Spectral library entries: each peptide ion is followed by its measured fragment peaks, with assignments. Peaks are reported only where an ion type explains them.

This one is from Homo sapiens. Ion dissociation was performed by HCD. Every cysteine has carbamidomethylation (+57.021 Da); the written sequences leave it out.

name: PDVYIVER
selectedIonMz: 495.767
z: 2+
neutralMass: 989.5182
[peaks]
136.076  6% (immonium Y); 175.119  50% (y1+); 185.092  34% (a2+); 213.087  100% (b2+); 312.154  14% (b3+)
403.231  9% (y3+); 516.315  35% (y4+); 679.378  61% (y5+); 778.448  53% (y6+); 893.465  47% (y7+)
Estimated confidence: 99%

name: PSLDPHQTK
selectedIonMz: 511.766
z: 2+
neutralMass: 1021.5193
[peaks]
129.102  3% (y1-H2O+); 147.112  3% (y1+); 157.097  18% (a2+); 167.081  9% (b2-H2O+); 173.127  3% (SL-CO internal)
185.092  26% (b2+); 201.122  2% (SL internal); 230.149  2% (y2-H2O+); 235.119  13% (PH internal); 248.160  8% (y2+)
266.124  7% (HQ internal); 280.165  8% (b3-H2O+); 298.175  5% (b3+); 305.669  6% (y5++); 316.150  3% (SLD internal)
358.208  7% (y3-H2O+); 359.192  6% (y3-NH3+); 363.177  12% (y6++); 376.218  12% (y3+); 388.190  3% (b7++)
413.202  43% (b4+); 419.721  2% (y7++); 463.238  7% (y8++); 464.226  5% (PHQT internal); 495.265  4% (y4-H2O+)
502.760  4% (prec-H2O++); 592.320  11% (y5-H2O+); 610.329  100% (y5+); 647.317  5% (b6+); 725.355  14% (y6+)
775.367  2% (b7+); 838.438  18% (y7+); 907.464  4% (y8-H2O+); 908.450  2% (y8-NH3+); 925.470  35% (y8+)
Estimated confidence: 99%

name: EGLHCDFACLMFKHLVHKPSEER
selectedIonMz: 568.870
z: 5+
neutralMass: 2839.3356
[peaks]
110.071  16% (immonium H); 120.081  12% (immonium F); 175.118  9% (y1+); 199.071  6% (SE-H2O internal); 217.081  25% (SE internal)
237.134  7% (VH internal); 251.149  8% (LH internal); 266.160  15% (KH internal); 276.170  6% (FK internal); 304.160  23% (y2+)
309.147  14% (y5++); 350.217  6% (HLV internal); 365.228  4% (VHK internal); 373.195  5% (y6++); 441.723  9% (y7++)
478.312  5% (KHLV internal); 487.276  3% (HLVH internal); 502.943  4% (y12+++); 503.277  4% (y12+++ iso1); 520.234  11% (y4+)
546.623  5% (y13+++); 546.957  6% (y13+++ iso1); 547.799  4% (y9++); 584.319  4% (y14+++); 584.652  5% (y14+++ iso1)
599.276  4% (y5-H2O+); 617.286  100% (y5+); 680.375  5% (y11++); 745.384  13% (y6+); 753.911  8% (y12++)
819.432  3% (y13++); 882.441  8% (y7+); 981.509  6% (y8+); 1094.594  3% (y9+)
Estimated confidence: 99%

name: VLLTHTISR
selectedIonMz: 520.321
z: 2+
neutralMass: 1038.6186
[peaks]
110.072  13% (immonium H); 175.120  14% (y1+); 185.165  68% (a2+); 187.144  7% (LT-CO internal); 199.181  3% (LL-CO internal)
213.161  73% (b2+); 215.140  9% (LT internal); 227.175  3% (LL internal); 239.116  11% (TH internal); 245.124  2% (y2-NH3+)
262.152  3% (y2+); 298.170  19% (y5-H2O++); 307.175  29% (y5++); 326.245  9% (b3+); 334.187  2% (LTH-H2O internal)
348.694  23% (y6-H2O++); 352.198  3% (LTH internal); 357.699  33% (y6++); 375.238  11% (y3+); 405.237  11% (y7-H2O++)
414.243  39% (y7++); 453.246  2% (LTHT internal); 458.274  3% (y4-H2O+); 461.776  11% (y8-H2O++); 470.784  32% (y8++)
476.285  52% (y4+); 511.313  12% (prec-H2O++); 595.333  3% (y5-H2O+); 596.322  2% (y5-NH3+); 613.344  60% (y5+)
696.377  7% (y6-H2O+); 714.392  97% (y6+); 809.472  11% (y7-H2O+); 810.456  9% (y7-NH3+); 827.476  100% (y7+)
Estimated confidence: 99%

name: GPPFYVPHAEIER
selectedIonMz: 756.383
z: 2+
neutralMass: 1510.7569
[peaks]
102.055  3% (immonium E); 110.071  8% (immonium H); 120.081  16% (immonium F); 127.086  67% (a2+); 136.076  3% (immonium Y)
155.081  50% (b2+); 169.134  3% (VP-CO internal); 175.118  12% (y1+); 197.128  3% (VP internal); 217.133  4% (PF-CO internal)
234.123  4% (b3-H2O+); 235.118  5% (PH internal); 245.129  8% (PF internal); 252.134  17% (b3+); 371.208  10% (a4+)
399.201  9% (b4+); 408.190  8% (PFY internal); 417.246  3% (y3+); 505.240  3% (PPFY internal); 534.268  6% (a5+)
546.284  3% (y4+); 562.264  13% (b5+); 633.341  3% (a6+); 661.333  13% (b6+); 727.870  6% (y12++)
728.375  9% (y12++ iso1); 754.385  5% (y6+); 834.415  3% (y7-NH3+); 851.434  100% (y7+); 950.499  27% (y8+)
1113.564  16% (y9+); 1260.636  13% (y10+); 1357.692  35% (y11+)
Estimated confidence: 99%

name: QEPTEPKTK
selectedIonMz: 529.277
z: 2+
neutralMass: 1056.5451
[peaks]
129.102  32% (y1-H2O+); 130.086  6% (y1-NH3+); 147.112  6% (y1+); 171.113  5% (PT-CO internal); 181.097  17% (PT-H2O internal)
199.107  7% (PT internal); 226.154  45% (PK internal); 230.113  24% (a2+); 230.150  6% (y2-H2O+); 240.097  53% (b2-H2O+)
241.081  20% (b2-NH3+); 248.160  14% (y2+); 258.108  20% (b2+); 310.139  15% (EPT-H2O internal); 327.201  5% (PKT internal)
328.150  7% (EPT internal); 391.723  7% (y7-H2O++); 400.728  35% (y7++); 455.298  17% (y4-H2O+); 473.307  95% (y4+)
520.273  28% (prec-H2O++); 520.770  37% (prec-NH3++); 553.297  6% (PTEPK internal); 567.238  8% (b5-H2O+); 584.341  15% (y5-H2O+)
602.349  6% (y5+); 703.401  21% (y6+); 782.441  16% (y7-H2O+); 800.448  100% (y7+)
Estimated confidence: 99%